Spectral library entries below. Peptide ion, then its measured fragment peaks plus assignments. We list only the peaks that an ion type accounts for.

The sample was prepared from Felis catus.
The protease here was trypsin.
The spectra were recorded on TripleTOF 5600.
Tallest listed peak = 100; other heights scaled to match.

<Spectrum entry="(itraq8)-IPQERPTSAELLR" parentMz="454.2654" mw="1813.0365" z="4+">
<masses>175.119 271.175 305.211 390.297 401.289 418.291 486.217 513.294 513.304 530.329 601.365 688.408 789.440 868.490 886.508 1025.568 1042.589 1171.640 1281.683 1299.708 1379.720 1396.745</masses>
<heights>100 26 76 20 57 39 17 13 12 35 17 29 31 16 71 13 18 19 25 65 12 46</heights>
<ion>"y1" "y2-NH3" "intact tag" "a1" "y3" "b1" "internal PTSAE" "y9-NH3²⁺" "b6²⁺" "y4" "y5" "y6" "y7" "y8-H2O" "y8" "y9-NH3" "y9" "y10" "y11-H2O" "y11" "y12-NH3" "y12"</ion>
</Spectrum>
Probability: 0.99

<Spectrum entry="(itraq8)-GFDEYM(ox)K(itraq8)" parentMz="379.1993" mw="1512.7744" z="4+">
<masses>136.075 362.236 451.316 481.300 509.302 598.353 624.332 753.384</masses>
<heights>100 95 59 17 28 9 40 16</heights>
<ion>"Y immonium" "b1" "y1" "a2" "b2" "y2" "b3" "b4"</ion>
</Spectrum>
Probability: 0.99

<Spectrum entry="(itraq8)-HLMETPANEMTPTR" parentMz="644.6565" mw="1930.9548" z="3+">
<masses>110.073 373.218 414.270 474.260 555.363 605.312 734.359 797.437 831.382 848.395 919.418 1016.496 1377.590</masses>
<heights>35 39 20 20 40 25 21 21 26 56 16 100 10</heights>
<ion>"H immonium" "y3" "a1" "y4" "b2" "y5" "y6" "b4-H2O" "y7-NH3" "y7" "y8" "y9" "y12"</ion>
</Spectrum>
Probability: 0.99

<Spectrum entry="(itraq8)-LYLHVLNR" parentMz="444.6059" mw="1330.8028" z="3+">
<masses>110.073 136.076 175.121 272.137 289.164 305.214 385.221 402.252 418.293 501.321 553.372 581.357 621.349 638.363 666.445 694.443 751.456</masses>
<heights>100 46 19 29 8 38 11 27 84 56 16 41 8 24 4 16 12</heights>
<ion>"H immonium" "Y immonium" "y1" "y2-NH3" "y2" "intact tag" "y3-NH3" "y3" "b1" "y4" "a2" "b2" "y5-NH3" "y5" "a3" "b3" "y6"</ion>
</Spectrum>
Probability: 0.99

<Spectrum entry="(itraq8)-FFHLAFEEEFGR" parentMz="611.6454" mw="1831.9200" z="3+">
<masses>110.073 112.086 158.094 175.118 215.114 223.152 232.139 251.150 305.214 362.188 406.162 424.278 452.278 460.768 477.197 491.223 508.247 571.350 599.349 637.284 708.420 736.411 766.327 849.479 913.406 984.457 1097.517 1234.598</masses>
<heights>100 5 10 17 7 6 4 6 23 8 10 15 70 7 5 6 12 17 81 12 12 47 13 5 24 33 20 4</heights>
<ion>"H immonium" "R-NH3 immonium" "y1-NH3" "y1" "y2-NH3" "internal HL-CO" "y2" "internal HL" "intact tag" "y3-NH3" "internal FEE" "a1" "b1" "b5²⁺" "internal AFEE" "y4-NH3" "y4" "a2" "b2" "y5" "a3" "b3" "y6" "b4" "y7" "y8" "y9" "y10"</ion>
</Spectrum>
Probability: 0.99

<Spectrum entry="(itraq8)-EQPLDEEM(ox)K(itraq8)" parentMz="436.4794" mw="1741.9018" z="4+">
<masses>101.071 102.056 406.259 434.254 451.321 544.304 545.288 562.311 598.349 727.391 838.424 887.480 907.466 1020.549</masses>
<heights>8 11 5 100 27 5 12 42 9 10 5 5 15 5</heights>
<ion>"Q immonium" "E immonium" "a1" "b1" "y1" "b2-H2O" "b2-NH3" "b2" "y2" "y3" "y4-H2O" "b5" "y5-CH4SO" "y6-CH4SO"</ion>
</Spectrum>
Probability: 0.99